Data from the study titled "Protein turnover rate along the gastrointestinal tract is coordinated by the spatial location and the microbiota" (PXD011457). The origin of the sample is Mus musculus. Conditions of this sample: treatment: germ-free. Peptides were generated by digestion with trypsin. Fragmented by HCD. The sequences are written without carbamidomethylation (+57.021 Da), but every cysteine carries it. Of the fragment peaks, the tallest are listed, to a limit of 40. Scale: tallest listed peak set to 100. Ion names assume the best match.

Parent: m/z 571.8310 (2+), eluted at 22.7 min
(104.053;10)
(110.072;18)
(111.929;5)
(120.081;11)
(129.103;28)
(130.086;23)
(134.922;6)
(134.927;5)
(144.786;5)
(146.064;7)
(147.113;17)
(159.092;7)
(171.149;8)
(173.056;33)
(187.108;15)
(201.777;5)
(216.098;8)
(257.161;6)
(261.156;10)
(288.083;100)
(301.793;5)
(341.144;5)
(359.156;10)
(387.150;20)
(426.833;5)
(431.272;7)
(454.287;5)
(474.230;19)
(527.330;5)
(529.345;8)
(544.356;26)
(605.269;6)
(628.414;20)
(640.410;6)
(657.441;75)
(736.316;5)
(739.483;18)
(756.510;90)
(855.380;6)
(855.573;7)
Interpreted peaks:
* 147.113 = y1 +K
* 431.272 = y3 +RQ
* 544.356 = y4 +L
* 657.441 = y5 +I
* 756.510 = y6 +V
* 855.573 = y7 +V
* 173.056 = b2 +DG
* 288.083 = b3 +D
* 387.150 = b4 +V
* 129.103 = y1-H2O
* 130.086 = y1-NH3
* 257.161 = y2-H2O
* 527.330 = y4-NH3
* 640.410 = y5-NH3
* 739.483 = y6-NH3
* 359.156 = a4
Leading candidate: DGDVVILRQK
Confidence: 0.99
Theoretical neutral mass: 1141.6455 Da | Intensity explained: 70% | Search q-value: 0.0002 | From protein: Protein DDI1 homolog 2 (Ddi2, A2ADY9) | Position in protein: 68-77 | Observed mass: 1141.647 Da
Probably co-isolated: RTTDMMFGGK/2 at m/z 572.27, with y3 261.156, b4 474.230, b5 605.269, b6 736.316